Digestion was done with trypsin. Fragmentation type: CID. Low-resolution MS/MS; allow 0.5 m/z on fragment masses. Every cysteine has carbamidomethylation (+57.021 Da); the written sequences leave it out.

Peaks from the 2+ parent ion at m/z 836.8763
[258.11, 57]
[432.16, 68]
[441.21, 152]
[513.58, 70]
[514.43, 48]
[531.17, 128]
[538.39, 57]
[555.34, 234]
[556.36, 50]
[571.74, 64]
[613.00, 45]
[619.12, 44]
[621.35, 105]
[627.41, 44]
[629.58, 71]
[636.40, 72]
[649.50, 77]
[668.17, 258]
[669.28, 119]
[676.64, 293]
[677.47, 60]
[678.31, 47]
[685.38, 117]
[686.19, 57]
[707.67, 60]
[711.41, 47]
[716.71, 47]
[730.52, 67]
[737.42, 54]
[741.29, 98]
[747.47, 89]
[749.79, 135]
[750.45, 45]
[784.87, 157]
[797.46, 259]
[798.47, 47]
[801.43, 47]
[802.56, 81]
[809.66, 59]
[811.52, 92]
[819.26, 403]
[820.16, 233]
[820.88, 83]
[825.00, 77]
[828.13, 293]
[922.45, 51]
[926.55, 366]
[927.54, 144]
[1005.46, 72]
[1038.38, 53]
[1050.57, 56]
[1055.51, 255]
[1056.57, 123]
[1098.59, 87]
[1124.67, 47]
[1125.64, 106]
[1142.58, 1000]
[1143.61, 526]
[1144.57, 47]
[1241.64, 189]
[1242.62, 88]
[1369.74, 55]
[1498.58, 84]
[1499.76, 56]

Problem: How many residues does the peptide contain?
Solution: It contains 14 residues.

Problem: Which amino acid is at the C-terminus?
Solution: Arginine (R).

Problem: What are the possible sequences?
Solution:
1. SSEQVSEEEINHER 99%

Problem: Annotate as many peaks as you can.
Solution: 432.16 is b4 | 441.21 is y3 | 531.17 is b5 | 538.39 is y4-NH3 | 555.34 is y4 | 556.36 is y4 13C | 571.74 is y9++ | 621.35 is y10++ | 685.38 is y11++ or b12++ | 747.47 is b7 | 749.79 is y12++ or b13++ | 797.46 is y6 | 798.47 is y6 13C | 828.13 is precursor-H2O++ | 926.55 is y7 | 927.54 is y7 13C | 1005.46 is b9 | 1055.51 is y8 | 1056.57 is y8 13C | 1124.67 is y9-H2O | 1142.58 is y9 | 1143.61 is y9 13C | 1241.64 is y10 | 1242.62 is y10 13C | 1498.58 is b13 or y12